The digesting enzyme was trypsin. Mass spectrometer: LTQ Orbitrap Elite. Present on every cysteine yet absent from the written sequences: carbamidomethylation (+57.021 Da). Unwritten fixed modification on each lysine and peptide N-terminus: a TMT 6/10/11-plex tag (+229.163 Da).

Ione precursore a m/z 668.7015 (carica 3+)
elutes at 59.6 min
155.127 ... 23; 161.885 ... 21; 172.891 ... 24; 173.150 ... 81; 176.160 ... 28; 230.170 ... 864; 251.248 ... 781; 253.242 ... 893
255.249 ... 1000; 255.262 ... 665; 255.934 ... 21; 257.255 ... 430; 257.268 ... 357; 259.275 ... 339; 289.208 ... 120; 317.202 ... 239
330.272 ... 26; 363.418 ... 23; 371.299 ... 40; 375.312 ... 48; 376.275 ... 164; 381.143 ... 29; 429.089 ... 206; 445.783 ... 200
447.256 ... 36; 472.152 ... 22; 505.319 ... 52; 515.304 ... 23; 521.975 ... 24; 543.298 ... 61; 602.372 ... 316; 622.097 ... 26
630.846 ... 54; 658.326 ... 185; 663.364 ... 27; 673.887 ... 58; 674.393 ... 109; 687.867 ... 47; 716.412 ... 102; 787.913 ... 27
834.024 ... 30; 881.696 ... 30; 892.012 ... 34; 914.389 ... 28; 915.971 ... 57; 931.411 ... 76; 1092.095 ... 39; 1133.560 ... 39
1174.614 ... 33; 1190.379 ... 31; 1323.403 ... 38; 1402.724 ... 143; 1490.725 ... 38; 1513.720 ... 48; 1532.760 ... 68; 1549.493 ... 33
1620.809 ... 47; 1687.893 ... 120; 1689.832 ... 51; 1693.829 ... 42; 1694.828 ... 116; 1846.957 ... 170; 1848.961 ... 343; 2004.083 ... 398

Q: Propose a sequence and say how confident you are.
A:
  SPEDGSEKNPEK 0.99

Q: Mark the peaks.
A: 376.275 y1 +K | 505.319 y2 +E | 602.372 y3 +P | 716.412 y4 +N | 673.887 y8++ | 1687.893 y11 +PED | 317.202 b1 +S | 543.298 b3 +PE | 658.326 b4 +D | 1402.724 b9 | 289.208 a1 | 515.304 a3 | 2004.083 p | 230.170 whole tag

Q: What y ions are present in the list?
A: y1, y2, y3, y4, y8 and y11.

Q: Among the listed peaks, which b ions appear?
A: b1, b3, b4 and b9.